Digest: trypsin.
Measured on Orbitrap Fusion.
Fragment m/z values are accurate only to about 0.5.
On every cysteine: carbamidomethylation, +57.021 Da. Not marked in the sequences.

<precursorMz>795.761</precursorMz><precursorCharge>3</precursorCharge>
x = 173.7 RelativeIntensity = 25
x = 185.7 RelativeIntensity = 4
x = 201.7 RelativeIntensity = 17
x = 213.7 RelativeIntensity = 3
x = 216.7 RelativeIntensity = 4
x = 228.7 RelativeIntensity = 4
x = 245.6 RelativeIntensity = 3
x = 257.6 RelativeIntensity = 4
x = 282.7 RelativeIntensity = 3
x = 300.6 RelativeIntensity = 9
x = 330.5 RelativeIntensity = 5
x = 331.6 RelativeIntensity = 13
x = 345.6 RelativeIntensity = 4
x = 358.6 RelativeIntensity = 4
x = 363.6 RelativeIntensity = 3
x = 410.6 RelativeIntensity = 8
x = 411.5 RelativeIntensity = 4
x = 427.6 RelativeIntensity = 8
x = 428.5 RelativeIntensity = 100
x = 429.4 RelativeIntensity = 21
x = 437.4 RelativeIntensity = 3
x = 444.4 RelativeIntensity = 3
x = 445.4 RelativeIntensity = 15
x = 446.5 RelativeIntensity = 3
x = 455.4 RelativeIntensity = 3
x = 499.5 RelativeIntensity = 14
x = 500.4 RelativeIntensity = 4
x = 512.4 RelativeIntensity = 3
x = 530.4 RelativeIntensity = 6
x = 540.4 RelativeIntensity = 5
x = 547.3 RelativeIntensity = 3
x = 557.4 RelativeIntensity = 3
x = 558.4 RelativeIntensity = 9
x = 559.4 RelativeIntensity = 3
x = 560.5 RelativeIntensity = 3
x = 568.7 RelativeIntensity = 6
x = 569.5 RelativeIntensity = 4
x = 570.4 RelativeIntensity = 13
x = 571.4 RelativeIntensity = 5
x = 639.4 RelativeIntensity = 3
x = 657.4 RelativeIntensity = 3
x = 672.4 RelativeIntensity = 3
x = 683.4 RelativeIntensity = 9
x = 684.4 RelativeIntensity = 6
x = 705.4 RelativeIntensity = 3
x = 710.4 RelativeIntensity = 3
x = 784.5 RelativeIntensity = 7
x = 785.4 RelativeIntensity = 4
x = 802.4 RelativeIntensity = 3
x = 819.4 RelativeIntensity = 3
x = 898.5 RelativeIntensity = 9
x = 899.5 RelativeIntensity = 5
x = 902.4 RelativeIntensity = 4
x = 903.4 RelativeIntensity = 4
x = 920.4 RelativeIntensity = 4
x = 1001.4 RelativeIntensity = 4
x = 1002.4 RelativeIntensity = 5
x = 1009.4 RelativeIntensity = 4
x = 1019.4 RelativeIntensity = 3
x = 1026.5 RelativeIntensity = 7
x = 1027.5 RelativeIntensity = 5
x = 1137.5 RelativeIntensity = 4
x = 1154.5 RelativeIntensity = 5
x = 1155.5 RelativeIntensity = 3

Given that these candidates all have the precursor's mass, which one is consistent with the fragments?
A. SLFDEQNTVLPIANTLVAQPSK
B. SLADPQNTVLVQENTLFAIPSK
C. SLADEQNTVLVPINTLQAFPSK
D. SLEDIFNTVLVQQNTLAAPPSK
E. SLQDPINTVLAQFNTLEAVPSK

SLEDIFNTVLVQQNTLAAPPSK, choice D.

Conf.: very strong
Peak labels:
  428.5 y4
  429.4 y4+i
  445.4 b4
  446.5 b4+i
  499.5 y5
  500.4 y5+i
  540.4 b5-H2O
  558.4 b5
  559.4 b5+i
  570.4 y6
  571.4 y6+i
  683.4 y7
  705.4 b6
  784.5 y8
  785.4 y8+i
  802.4 b7-NH3
  819.4 b7
  898.5 y9
  899.5 y9+i
  920.4 b8